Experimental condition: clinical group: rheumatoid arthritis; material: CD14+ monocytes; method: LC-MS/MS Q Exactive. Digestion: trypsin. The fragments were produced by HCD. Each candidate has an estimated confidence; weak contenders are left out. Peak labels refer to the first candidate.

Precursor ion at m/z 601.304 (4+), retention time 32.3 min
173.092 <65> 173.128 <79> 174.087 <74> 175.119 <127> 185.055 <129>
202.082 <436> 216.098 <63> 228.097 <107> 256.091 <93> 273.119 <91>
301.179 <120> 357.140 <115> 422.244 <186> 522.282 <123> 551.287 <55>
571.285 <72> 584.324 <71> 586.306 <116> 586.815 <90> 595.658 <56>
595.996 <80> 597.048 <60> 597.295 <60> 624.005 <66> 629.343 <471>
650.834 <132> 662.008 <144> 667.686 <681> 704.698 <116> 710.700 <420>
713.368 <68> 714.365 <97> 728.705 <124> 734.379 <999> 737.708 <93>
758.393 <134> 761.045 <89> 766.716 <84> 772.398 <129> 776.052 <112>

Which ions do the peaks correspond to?
- y(1), 175.119
- y(5)++, 301.179
- y(7)++, 422.244
- y(9)++, 522.282
- y(10)++, 586.306
- y(11)++, 650.834
- y(13)++, 758.393
- y(15)+++, 595.658
- y(16)+++, 629.343
- y(17)+++, 667.686
- y(18)+++, 710.700
- y(19)+++, 734.379
- y(20)+++, 772.398
- b(2), 202.082
- b(3), 273.119
- y(5)-NH3, 584.324
- y(6)-NH3, 713.368
- b(2)-NH3, 185.055
- b(3)-NH3, 256.091
- a(2), 174.087
- prec-NH3++++, 597.048
- y(15)+++ 13C, 595.996
- prec-NH3++++ 13C, 597.295

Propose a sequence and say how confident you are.
#1 SNAEDTLRSKEQAELEAARQR: near certain, 99%

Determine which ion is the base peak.
m/z 734.379: y(19)+++, the last 19 residues (AEDTLRSKEQAELEAARQR), charge 3+.